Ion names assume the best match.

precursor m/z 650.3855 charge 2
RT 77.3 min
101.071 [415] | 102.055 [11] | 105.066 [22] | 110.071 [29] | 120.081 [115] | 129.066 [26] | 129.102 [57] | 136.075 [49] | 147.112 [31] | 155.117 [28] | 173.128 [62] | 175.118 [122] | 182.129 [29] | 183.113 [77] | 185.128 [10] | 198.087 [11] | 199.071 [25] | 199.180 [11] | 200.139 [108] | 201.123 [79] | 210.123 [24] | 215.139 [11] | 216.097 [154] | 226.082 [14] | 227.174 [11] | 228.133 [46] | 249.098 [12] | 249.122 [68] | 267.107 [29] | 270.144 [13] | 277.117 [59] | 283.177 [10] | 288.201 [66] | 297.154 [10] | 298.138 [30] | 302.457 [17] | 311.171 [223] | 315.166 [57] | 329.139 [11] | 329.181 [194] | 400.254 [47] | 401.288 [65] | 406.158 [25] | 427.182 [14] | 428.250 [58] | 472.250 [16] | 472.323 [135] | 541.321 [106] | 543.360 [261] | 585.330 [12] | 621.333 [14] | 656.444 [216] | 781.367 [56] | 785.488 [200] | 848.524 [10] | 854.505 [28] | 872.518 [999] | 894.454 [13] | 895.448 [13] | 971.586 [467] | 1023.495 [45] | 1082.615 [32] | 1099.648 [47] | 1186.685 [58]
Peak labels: 175.118: y1 +R, 288.201: y2 +I, 401.288: y3 +I, 472.323: y4 +A, 543.360: y5 +A, 656.444: y6 +L, 785.488: y7 +E, 872.518: y8 +S, 971.586: y9 +V, 1099.648: y10 +Q, 1186.685: y11 +S, 201.123: b2 +LS, 329.181: b3 +Q, 428.250: b4 +V, 854.505: y8-H2O, 1082.615: y10-NH3, 541.321: y10-H2O++, 585.330: y11-NH3++, 183.113: b2-H2O, 311.171: b3-H2O, 173.128: a2, 400.254: a4, 185.128: int LA, 198.087: int SQ-H2O, 199.180: int II-CO, 200.139: int QV-CO, 216.097: int SQ, 227.174: int II, 228.133: int QV, 297.154: int SQV-H2O, 315.166: int SQV, 101.071: imm Q, 102.055: imm E
Candidates: {"LSQVSELAAIIR": "almost certain"}
Modifications: none; Monoisotopic mass: 1298.7558 Da; Precursor mass error: +0.5 ppm; Bond coverage: 11 of 11; Neutral mass: 1298.756 Da; Order taken from the database: none

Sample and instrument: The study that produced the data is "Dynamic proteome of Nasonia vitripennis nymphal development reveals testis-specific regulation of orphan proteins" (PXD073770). The sample comes from Nasonia vitripennis. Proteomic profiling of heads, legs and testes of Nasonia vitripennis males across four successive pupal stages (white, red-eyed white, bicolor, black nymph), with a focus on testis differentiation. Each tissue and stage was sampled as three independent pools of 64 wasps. Enzyme: trypsin. The instrument in this experiment was Q Exactive HF.